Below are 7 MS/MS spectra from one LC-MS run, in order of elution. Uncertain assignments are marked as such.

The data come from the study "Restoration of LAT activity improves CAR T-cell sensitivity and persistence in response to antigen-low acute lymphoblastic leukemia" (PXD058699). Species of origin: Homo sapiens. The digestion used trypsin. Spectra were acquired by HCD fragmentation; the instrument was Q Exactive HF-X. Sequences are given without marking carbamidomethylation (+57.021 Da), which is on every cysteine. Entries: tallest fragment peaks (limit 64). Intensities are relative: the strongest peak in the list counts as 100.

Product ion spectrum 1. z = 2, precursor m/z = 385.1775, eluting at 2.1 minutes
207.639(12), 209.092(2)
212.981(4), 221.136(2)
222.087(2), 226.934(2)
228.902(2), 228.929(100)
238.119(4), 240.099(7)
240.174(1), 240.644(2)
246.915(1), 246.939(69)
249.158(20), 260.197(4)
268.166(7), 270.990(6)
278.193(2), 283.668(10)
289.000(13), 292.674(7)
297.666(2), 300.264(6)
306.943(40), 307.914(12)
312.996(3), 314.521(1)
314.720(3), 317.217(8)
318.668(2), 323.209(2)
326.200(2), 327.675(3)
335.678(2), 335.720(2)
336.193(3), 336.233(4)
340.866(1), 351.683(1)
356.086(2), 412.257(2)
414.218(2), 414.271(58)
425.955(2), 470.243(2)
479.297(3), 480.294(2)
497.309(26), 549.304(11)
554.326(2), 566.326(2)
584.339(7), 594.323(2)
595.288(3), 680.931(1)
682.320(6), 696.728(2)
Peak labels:
mz,ion
260.197,y2 +LK
317.217,y3 +G
414.271,y4 +P
207.639,y4²⁺
595.288,y5 +T[+79.9663]
682.320,y6 +S
356.086,b3 +SST[+79.9663]
497.309,y5-H3PO4
249.158,y5-H3PO4²⁺
584.339,y6-H3PO4
292.674,y6-H3PO4²⁺
336.193,prec-H3PO4²⁺
268.166,int(PGL)
Peptide matches:
  SST[+79.9663]PGLK	99%
Calculated mass: 768.3419 Da | Share of listed intensity explained: 32% | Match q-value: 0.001 | Source protein: Transducin-like enhancer protein 3 (TLE3, Q04726) | Position in protein: 310-316

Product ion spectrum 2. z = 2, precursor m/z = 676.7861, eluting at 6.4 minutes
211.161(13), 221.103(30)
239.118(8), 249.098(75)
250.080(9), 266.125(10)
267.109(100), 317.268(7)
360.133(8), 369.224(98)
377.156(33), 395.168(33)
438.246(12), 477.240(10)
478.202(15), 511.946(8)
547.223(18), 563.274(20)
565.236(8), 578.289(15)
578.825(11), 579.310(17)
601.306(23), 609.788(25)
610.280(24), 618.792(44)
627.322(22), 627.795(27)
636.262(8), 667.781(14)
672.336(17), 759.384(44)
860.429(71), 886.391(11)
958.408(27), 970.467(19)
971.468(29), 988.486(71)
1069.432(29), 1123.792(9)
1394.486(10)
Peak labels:
mz,ion
369.224,y3 +PPR
958.408,y8
267.109,b2 +EH
395.168,b3 +Q
438.246,y4-H3PO4
601.306,y5-H3PO4
672.336,y6-H3PO4
759.384,y7-H3PO4
860.429,y8-H3PO4
988.486,y9-H3PO4
1069.432,y9-NH3
563.274,y10-H3PO4²⁺
249.098,b2-H2O
377.156,b3-H2O
478.202,b4-H2O
565.236,b5-H2O
636.262,b6-H2O
239.118,a2
627.795,prec-H3PO4²⁺
667.781,prec-H2O²⁺
266.125,int(HQ)
Peptide matches:
  EHQTSAYS[+79.9663]PPR	99%
Calculated mass: 1351.5558 Da | Share of listed intensity explained: 69% | Source protein: Abscission/NoCut checkpoint regulator (ZFYVE19, Q96K21) | Position in protein: 456-466

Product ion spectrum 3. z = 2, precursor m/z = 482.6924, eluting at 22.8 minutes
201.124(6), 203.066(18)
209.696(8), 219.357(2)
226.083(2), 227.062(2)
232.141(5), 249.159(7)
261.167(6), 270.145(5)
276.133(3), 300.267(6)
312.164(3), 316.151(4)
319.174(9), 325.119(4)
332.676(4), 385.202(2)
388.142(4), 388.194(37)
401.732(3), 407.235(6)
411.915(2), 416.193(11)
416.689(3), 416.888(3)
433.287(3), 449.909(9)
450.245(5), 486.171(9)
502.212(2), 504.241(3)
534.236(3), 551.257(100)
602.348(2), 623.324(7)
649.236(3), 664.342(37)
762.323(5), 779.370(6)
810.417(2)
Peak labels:
mz,ion
232.141,y2 +GR
319.174,y3 +S
486.171,y4 +S[+79.9663]
649.236,y5 +Y
325.119,y5²⁺
762.323,y6 +L
203.066,b2 +SD
316.151,b3 +L
388.194,y4-H3PO4
551.257,y5-H3PO4
276.133,y5-H3PO4²⁺
664.342,y6-H3PO4
332.676,y6-H3PO4²⁺
779.370,y7-H3PO4
Peptide matches:
  SDLYS[+79.9663]SGR	95%
Calculated mass: 963.3699 Da | Share of listed intensity explained: 67% | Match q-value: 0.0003 | Source protein: RNA-binding motif protein, X chromosome (RBMX, P38159) | Position in protein: 332-339

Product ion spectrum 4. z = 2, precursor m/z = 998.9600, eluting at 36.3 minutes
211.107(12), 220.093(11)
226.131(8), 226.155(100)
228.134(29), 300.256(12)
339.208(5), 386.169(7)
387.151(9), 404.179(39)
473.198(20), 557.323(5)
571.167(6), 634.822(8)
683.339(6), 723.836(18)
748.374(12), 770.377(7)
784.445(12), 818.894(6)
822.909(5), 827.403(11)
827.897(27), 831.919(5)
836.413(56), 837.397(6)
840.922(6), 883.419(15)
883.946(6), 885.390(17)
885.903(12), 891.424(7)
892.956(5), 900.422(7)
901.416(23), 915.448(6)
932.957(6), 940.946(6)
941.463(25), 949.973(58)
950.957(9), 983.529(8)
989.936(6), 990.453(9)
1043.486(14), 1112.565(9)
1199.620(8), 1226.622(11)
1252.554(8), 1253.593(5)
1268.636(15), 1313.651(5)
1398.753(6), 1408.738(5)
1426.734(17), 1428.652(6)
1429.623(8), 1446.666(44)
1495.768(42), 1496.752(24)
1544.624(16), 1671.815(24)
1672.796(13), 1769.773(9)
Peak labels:
mz,ion
220.093,y2 +SN
404.179,y4 +PS
571.167,y5 +S[+79.9663]
1544.624,y15
1769.773,y17 +PK
885.390,y17²⁺
228.134,b2 +VQ
784.445,b7
983.529,b10 +GAA
1112.565,b11 +E
1226.622,b12 +N
1313.651,b13 +S
1426.734,b14 +L
386.169,y4-H2O
387.151,y4-NH3
473.198,y5-H3PO4
1252.554,y13-H3PO4
1446.666,y15-H3PO4
723.836,y15-H3PO4²⁺
1671.815,y17-H3PO4
836.413,y17-H3PO4²⁺
900.422,y18-H3PO4²⁺
211.107,b2-NH3
1408.738,b14-H2O
1495.768,b15-H3PO4
748.374,b15-H3PO4²⁺
1672.796,b16-H2O
837.397,b16-NH3²⁺
883.946,b18-H3PO4²⁺
949.973,prec-H3PO4²⁺
989.936,prec-H2O²⁺
990.453,prec-NH3²⁺
226.155,int(PK)
Peptide matches:
  VQPKPPHGAAENSLS[+79.9663]PSSN	99%
Calculated mass: 1995.9051 Da | Share of listed intensity explained: 68% | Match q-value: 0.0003 | Source protein: T-cell surface antigen CD2 (CD2, P06729) | Position in protein: 333-351

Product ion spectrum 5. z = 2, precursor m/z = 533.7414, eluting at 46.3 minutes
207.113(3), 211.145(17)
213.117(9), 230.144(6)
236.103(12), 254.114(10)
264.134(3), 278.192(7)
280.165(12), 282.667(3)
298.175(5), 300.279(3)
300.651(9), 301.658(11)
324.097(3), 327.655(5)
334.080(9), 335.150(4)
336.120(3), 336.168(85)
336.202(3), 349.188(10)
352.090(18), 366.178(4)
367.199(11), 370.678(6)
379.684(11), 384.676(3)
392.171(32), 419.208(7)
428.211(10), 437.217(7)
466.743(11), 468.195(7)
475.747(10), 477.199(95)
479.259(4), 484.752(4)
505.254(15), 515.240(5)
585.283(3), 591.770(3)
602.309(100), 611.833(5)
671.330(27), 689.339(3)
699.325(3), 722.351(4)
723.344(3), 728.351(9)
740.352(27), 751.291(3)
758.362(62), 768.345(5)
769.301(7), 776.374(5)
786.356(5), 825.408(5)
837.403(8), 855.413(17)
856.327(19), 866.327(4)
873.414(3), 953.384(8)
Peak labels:
mz,ion
335.150,y2 +CR
392.171,y3 +G
505.254,y4 +L
602.309,y5 +P
301.658,y5²⁺
769.301,y6 +S[+79.9663]
856.327,y7 +S
953.384,y8 +P
477.199,y8²⁺
211.145,b2 +LP
298.175,b3 +S
585.283,y5-NH3
671.330,y6-H3PO4
751.291,y6-H2O
336.168,y6-H3PO4²⁺
758.362,y7-H3PO4
379.684,y7-H3PO4²⁺
855.413,y8-H3PO4
428.211,y8-H3PO4²⁺
468.195,y8-H2O²⁺
280.165,b3-H2O
367.199,b4-H3PO4
484.752,prec-H3PO4²⁺
334.080,int(PSS[+79.9663]-H2O)
352.090,int(PSS[+79.9663])
Peptide matches:
  LPSS[+79.9663]PLGCR	99%
Calculated mass: 1065.4678 Da | Share of listed intensity explained: 72% | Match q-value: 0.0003 | Source protein: Holliday junction recognition protein (HJURP, Q8NCD3) | Position in protein: 639-647

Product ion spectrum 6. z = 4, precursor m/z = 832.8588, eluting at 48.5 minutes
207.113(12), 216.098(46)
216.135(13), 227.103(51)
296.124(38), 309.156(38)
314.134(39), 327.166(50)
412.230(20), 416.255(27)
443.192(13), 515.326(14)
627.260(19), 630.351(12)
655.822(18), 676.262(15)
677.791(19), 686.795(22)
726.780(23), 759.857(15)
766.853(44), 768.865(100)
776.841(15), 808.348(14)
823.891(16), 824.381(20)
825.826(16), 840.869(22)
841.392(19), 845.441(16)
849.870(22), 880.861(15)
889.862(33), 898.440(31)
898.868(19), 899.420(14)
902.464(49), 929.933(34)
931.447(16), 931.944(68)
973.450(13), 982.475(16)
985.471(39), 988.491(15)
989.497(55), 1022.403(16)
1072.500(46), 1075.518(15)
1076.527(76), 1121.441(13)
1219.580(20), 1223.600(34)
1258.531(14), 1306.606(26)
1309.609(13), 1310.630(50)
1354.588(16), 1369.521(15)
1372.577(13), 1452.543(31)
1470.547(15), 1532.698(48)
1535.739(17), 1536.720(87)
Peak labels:
mz,ion
412.230,y3 +HQK
898.440,y8
985.471,y9 +S
1072.500,y10 +S
1219.580,y11 +F
1306.606,y12 +S
1532.698,y14 +PE
766.853,y14²⁺
929.933,y17²⁺ +PTQ
216.098,b2 +TN
1121.441,b10
1369.521,b12 +TM[+15.9949]
1470.547,b13 +T
898.868,b16²⁺ +PTQ
824.381,y7-NH3
676.262,b12-H2O²⁺
1372.577,b13-H3PO4
1452.543,b13-H2O
686.795,b13-H3PO4²⁺
726.780,b13-H2O²⁺
825.826,b15-H2O²⁺
849.870,b16-H3PO4²⁺
889.862,b16-H2O²⁺
296.124,int(PES-H2O)
309.156,int(PTQ-H2O)
314.134,int(PES)
327.166,int(PTQ)
Peptide matches:
  TNSDS[+79.9663]ALHQSTM[+15.9949]TPTQPESFSSGSQDVHQK	30%
  TNS[+79.9663]DSALHQSTM[+15.9949]TPTQPESFSSGSQDVHQK	30%
  TNSDSALHQS[+79.9663]TM[+15.9949]TPTQPESFSSGSQDVHQK	15%
  TNSDSALHQSTM[+15.9949]T[+79.9663]PTQPESFSSGSQDVHQK	5%
  something unlisted	20%
The doubt is over which residue is modified.

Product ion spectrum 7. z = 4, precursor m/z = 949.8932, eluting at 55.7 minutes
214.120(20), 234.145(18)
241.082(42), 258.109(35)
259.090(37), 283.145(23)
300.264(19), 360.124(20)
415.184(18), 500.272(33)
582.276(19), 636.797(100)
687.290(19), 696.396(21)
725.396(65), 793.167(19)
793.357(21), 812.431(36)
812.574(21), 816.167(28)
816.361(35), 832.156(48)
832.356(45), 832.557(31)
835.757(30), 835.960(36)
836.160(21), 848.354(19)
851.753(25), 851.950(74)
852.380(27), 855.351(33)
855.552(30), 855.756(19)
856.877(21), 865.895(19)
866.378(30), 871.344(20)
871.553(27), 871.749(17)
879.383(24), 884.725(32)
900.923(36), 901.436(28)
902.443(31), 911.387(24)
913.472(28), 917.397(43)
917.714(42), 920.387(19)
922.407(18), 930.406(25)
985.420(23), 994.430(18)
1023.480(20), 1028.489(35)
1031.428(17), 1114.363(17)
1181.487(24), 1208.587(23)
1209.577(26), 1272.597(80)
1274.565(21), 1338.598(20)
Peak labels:
mz,ion
234.145,y2 +SK
725.396,y7
812.431,y8 +S
913.472,y9 +T
1028.489,y10 +D
1272.597,y12 +PM[+15.9949]
636.797,y12²⁺
865.895,y16²⁺
930.406,y17²⁺ +E
994.430,y18²⁺ +Q
500.272,b4
696.396,b6 +PV
1208.587,y12-CH4SO
856.877,y16-H2O²⁺
985.420,y18-H2O²⁺
1023.480,b9-H3PO4
1209.577,b11-H3PO4
1338.598,b12-H3PO4
920.387,b16-H3PO4²⁺
360.124,int(PM[+15.9949]D)
Peptide matches:
  IKEEPVS[+79.9663]EEGEEDEEQEAEEEPM[+15.9949]DTSPSGLHSK	90%
Calculated mass: 3795.5354 Da | Share of listed intensity explained: 34% | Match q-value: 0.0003 | Source protein: DNA-directed RNA polymerase III subunit RPC5 (POLR3E, Q9NVU0) | Position in protein: 497-529